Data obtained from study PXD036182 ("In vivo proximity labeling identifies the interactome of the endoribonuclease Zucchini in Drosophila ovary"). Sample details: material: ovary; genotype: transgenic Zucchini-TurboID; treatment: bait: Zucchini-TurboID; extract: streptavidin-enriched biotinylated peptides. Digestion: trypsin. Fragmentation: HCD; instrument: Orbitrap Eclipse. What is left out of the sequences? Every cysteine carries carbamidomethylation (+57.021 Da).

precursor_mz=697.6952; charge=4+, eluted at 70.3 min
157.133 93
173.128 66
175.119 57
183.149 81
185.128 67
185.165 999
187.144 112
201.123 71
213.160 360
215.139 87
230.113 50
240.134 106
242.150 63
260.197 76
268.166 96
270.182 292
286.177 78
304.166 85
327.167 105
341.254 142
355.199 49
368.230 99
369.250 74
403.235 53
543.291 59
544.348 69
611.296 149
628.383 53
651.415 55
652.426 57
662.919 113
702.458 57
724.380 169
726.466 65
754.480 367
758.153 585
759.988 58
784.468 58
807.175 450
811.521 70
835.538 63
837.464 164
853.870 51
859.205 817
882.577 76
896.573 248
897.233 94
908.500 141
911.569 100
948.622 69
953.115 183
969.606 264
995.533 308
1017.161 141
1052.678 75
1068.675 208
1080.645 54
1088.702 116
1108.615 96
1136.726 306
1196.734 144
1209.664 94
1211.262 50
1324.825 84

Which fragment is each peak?
| m/z | ion |
|---|---|
| 260.197 | y2 +IK |
| 544.348 | y5 +ANV |
| 754.480 | y7 +PI |
| 882.577 | y8 +K |
| 969.606 | y9 +S |
| 1068.675 | y10 +V |
| 1196.734 | y11 +Q |
| 1324.825 | y12 +K |
| 662.919 | y12(2+) |
| 811.521 | y15(2+) +LAI |
| 896.573 | y17(2+) +GI |
| 953.115 | y18(2+) +L |
| 1017.161 | y19(2+) +K |
| 1052.678 | y20(2+) +A |
| 1136.726 | y22(2+) +PA |
| 758.153 | y22(3+) |
| 807.175 | y23(3+) +F |
| 859.205 | y25(3+) +GV |
| 213.160 | b2 +VI |
| 270.182 | b3 +G |
| 369.250 | b4 +V |
| 341.254 | y3-18 |
| 185.165 | a2 |
| 240.134 | int PAA |
| 304.166 | int GVF |
| 368.230 | int PAAK |

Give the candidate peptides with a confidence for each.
{"VIGVFPAAKLGILAIKQVSKPIANVIK": 0.99}
Probable co-eluting peptide: AITLSALIYCLR, charge 2, m/z 697.40; its peaks: y1 175.119, b2 185.128, b3 286.177, y4 611.296, y5 724.380, y6 837.464, y7 908.500, y8 995.533, y9 1108.615, y10 1209.664